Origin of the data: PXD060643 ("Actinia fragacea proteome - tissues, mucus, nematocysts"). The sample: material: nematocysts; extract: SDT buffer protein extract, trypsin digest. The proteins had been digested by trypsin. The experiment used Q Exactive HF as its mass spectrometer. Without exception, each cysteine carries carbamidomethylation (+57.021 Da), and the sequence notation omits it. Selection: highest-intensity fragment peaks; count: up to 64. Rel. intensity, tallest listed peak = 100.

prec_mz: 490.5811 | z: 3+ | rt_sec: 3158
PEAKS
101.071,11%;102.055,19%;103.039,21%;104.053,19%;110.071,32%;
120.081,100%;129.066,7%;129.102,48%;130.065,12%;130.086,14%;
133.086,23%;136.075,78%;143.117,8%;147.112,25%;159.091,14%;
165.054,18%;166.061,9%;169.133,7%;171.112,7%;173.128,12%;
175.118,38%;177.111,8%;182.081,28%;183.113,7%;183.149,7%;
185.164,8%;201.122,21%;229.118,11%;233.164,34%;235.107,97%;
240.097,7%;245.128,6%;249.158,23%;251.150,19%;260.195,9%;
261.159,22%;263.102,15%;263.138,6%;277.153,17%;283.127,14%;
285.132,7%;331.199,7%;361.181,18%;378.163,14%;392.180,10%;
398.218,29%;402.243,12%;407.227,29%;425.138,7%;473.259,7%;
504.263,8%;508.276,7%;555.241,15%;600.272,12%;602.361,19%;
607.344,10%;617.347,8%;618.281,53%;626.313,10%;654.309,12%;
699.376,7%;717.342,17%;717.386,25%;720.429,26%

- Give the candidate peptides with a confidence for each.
  YLYDVVVEQGER
Certainty: 99%

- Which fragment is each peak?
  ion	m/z
imm Q	101.071
imm E	102.055
imm Y	136.075
y1	175.118
a2	249.158
b2	277.153
y3	361.181
internal YDV	378.163
internal LYD	392.180
b4	555.241
y5-H2O	600.272
y5	618.281
a5	626.313
b5	654.309
y6	717.342

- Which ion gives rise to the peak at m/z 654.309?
  The ion b5 accounts for m/z 654.309: the first 5 residues (YLYDV), charge 1+.

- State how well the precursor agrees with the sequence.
  That is an error of +1.1 ppm, since the calculated m/z is 490.5805.

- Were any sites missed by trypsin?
  No.

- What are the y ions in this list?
  y1, y3, y5 and y6.